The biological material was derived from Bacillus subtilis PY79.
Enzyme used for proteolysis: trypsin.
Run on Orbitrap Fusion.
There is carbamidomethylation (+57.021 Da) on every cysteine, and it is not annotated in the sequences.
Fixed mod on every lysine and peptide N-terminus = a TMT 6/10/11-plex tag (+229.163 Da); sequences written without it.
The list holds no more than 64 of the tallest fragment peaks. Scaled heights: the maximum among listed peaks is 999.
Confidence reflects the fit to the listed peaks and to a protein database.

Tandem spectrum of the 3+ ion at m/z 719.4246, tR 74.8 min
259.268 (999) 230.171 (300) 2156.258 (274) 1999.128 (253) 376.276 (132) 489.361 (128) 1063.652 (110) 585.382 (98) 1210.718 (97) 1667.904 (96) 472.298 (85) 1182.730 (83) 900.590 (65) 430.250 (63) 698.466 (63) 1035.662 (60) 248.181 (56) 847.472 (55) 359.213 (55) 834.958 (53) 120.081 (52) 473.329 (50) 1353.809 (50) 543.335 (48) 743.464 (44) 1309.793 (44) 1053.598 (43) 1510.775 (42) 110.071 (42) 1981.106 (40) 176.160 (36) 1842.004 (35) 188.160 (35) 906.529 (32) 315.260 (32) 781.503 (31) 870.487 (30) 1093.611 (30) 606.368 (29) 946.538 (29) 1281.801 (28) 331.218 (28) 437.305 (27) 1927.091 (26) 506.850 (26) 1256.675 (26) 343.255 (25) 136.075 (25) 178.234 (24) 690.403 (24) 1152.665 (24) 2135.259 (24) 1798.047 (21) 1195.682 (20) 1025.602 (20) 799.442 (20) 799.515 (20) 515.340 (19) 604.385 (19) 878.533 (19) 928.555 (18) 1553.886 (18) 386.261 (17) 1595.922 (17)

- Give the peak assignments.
  y1 +K = 376.276, y2 +I = 489.361, y3 +D = 604.385, y5 +EN = 847.472, y6 +V = 946.538, y7 +F = 1093.611, y8 +Y = 1256.675, y11 +AIK = 1798.047, b1 +E = 359.213, b2 +A = 430.250, b3 +I = 543.335, b4 +K = 900.590, b5 +Y = 1063.652, b6 +F = 1210.718, b7 +V = 1309.793, b10 +END = 1667.904, y9-H2O = 1595.922, a1 = 331.218, a3 = 515.340, a5 = 1035.662, a6 = 1182.730, a7 = 1281.801, precursor = 2156.258, Imm-F = 120.081, Imm-Y = 136.075, cleaved tag = 230.171

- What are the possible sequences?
  EAIKYFVENDIK
Confidence: 0.99
Other candidates: none close